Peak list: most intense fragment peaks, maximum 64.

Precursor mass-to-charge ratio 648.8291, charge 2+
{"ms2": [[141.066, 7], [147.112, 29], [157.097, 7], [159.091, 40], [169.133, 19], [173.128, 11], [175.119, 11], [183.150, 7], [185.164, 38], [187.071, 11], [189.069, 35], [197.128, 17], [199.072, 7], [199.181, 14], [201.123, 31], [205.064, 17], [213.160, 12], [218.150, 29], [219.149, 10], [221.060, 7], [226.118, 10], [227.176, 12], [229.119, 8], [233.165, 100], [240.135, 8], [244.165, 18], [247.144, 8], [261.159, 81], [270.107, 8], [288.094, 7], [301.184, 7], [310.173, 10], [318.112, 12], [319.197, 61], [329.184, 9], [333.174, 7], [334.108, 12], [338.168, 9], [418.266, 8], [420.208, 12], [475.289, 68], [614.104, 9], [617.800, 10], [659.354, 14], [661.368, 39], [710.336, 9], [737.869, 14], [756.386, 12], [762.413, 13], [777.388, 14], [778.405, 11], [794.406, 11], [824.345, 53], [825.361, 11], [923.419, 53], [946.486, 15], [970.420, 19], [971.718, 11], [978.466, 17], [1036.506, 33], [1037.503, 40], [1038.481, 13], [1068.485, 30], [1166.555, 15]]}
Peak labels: 147.112: y1, 333.174: y3, 420.208: y4, 824.345: y8, 923.419: y9, 1036.506: y10, 261.159: b2, 1166.555: y11-NH3, 233.165: a2, 334.108: int. DSM, 1037.503: y10 13C
Interpretation: LFIVDSMASEGK (confident, 99%)
Elemental formula: C57H93N13O19S
Calculated mass: 1295.6431 Da
Intensity explained: 33%
Bond coverage: 6 of 11
Source protein: Large ribosomal subunit protein uL4 (rplD, P61061)
Measured neutral mass: 1295.644 Da
Stretches of unproven order: L1-F2, D5-A8, E10-G11

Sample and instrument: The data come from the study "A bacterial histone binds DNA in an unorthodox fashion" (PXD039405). Sample details: organism: Bdellovibrio bacteriovorus; material: cells; extract: whole cell extract; method: Q Exactive, HCD, 120 min gradient. Cleaved with trypsin. MS2 fragmentation method: HCD.